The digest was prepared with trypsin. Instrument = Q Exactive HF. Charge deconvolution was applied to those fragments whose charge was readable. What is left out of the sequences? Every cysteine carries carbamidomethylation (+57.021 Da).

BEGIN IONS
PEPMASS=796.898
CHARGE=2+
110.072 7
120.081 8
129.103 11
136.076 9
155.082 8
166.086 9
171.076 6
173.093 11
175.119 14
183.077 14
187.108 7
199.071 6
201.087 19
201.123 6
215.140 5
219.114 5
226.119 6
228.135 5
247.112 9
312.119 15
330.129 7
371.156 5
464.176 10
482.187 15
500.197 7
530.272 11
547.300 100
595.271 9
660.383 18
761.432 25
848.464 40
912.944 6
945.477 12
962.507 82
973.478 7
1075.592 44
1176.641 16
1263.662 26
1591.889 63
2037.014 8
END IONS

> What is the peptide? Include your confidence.
  EAESTLNSTLPQFR (0.99)

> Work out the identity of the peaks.
120.081: Imm-F; 173.093: a2; 175.119: y1; 183.077: b2-H2O; 201.087: b2; 215.140: internal-TL; 226.119: internal-PQ; 228.135: internal-LN; 312.119: b3-H2O; 330.129: b3; 500.197: b5-H2O; 530.272: y4-NH3; 547.300: y4; 660.383: y5; 761.432: y6; 848.464: y7; 945.477: y8-NH3; 962.507: y8; 1075.592: y9; 1176.641: y10; 1263.662: y11